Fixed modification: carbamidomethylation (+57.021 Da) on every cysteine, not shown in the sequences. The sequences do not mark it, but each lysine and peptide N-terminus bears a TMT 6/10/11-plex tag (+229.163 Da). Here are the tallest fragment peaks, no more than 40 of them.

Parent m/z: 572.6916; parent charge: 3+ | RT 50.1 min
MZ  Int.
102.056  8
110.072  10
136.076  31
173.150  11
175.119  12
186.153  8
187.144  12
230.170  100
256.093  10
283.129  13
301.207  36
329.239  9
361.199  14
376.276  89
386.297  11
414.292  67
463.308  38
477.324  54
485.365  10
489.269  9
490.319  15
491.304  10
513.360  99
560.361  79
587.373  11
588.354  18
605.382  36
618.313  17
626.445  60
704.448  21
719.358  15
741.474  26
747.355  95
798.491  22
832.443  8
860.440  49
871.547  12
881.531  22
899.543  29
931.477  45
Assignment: ALVLN[+0.9840]GTLVQTK
Reliability: 99%
Mods: deamidation on N5
Elemental formula: C72[13C]8H140N16[15N]2O22
Share of listed intensity explained: 58%
Cleavages seen: 11 of 11
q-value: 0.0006
Assigned peaks: 230.170 [tag ion]; 301.207 [b1+]; 376.276 [y1+]; 386.297 [a2+]; 414.292 [b2+]; 477.324 [y2+]; 485.365 [a3+]; 513.360 [b3+]; 587.373 [y3-H2O+]; 588.354 [y3-NH3+]; 605.382 [y3+]; 626.445 [b4+]; 704.448 [y4+]; 741.474 [b5+]; 798.491 [b6+]; 871.547 [a7+]; 881.531 [b7-H2O+]; 899.543 [b7+]

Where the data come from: This one is from Danio rerio. Recorded for this sample: material: testis; time: 21 days exposure. Peptides were generated by digestion with trypsin. Acquisition instrument: Q Exactive.